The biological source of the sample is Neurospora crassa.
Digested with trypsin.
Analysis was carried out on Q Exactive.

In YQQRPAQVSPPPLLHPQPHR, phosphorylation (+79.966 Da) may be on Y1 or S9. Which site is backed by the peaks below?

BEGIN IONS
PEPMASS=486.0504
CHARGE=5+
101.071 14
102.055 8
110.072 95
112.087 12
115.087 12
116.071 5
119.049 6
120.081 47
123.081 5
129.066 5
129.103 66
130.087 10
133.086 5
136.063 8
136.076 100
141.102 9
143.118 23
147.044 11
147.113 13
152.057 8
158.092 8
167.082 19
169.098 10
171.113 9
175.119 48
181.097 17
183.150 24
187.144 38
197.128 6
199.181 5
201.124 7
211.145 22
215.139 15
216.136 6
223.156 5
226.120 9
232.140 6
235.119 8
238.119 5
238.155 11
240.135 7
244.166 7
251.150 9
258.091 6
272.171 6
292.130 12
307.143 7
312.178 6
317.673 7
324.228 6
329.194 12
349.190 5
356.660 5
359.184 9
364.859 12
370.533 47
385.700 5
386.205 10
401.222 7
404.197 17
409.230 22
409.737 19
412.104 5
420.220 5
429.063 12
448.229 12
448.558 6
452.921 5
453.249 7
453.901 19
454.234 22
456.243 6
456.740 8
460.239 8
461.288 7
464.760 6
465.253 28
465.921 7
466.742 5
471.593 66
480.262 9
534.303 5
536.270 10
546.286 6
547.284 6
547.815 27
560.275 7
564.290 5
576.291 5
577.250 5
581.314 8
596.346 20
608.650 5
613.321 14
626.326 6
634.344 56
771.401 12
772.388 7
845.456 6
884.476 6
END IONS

The modification resides on S9; written in full, YQQRPAQVS(ph)PPPLLHPQPHR. b2 at 292.130 and b4 at 576.291 will fit S9 but will not fit Y1.

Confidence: 99%
Ions assigned:
  101.07 imm Q
  110.07 imm H
  112.09 imm R-NH3
  136.08 imm Y
  158.09 y1-NH3
  175.12 y1
  292.13 b2
  312.18 y2
  317.67 y5^2
  324.23 int PLL
  386.21 y6^2
  409.23 y3
  461.29 int PLLH
  547.82 y9^2
  576.29 b4
  596.35 y10^2
  634.34 y5
  771.40 y6
  884.48 y7